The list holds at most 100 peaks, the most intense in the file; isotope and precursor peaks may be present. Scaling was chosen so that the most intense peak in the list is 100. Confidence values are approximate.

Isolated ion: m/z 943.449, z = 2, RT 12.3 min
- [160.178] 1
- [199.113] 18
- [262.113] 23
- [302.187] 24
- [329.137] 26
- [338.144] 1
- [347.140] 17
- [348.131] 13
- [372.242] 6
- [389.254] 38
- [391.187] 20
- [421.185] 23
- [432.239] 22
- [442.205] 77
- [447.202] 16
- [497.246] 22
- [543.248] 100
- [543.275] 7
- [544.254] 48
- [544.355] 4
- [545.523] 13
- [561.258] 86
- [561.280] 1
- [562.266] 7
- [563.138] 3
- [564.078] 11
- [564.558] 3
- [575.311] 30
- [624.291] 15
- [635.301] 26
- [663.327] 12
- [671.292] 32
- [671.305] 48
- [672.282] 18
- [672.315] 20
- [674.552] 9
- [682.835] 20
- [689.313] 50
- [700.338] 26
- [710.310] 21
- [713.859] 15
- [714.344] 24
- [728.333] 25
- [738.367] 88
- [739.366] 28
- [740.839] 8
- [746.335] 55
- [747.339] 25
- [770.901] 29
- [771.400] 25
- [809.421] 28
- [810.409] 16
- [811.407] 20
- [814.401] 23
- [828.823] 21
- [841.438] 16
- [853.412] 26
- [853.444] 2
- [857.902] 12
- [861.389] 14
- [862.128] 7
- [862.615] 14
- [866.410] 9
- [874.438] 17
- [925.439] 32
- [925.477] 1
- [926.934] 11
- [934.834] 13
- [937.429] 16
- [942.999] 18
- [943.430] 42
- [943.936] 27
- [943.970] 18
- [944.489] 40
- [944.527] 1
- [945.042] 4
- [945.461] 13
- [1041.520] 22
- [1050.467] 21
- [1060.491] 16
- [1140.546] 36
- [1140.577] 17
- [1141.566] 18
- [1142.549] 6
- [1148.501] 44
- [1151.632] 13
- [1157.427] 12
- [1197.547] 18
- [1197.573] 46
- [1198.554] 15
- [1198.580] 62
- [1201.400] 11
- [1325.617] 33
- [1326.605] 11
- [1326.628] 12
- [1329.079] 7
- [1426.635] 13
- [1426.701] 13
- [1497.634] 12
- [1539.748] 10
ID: none found

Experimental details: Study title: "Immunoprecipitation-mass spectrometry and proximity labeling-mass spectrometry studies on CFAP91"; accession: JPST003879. The biological source of the sample is Mus musculus. Conditions of this sample: method: nanoLC-MS/MS, timsTOF Pro. Protease used: trypsin.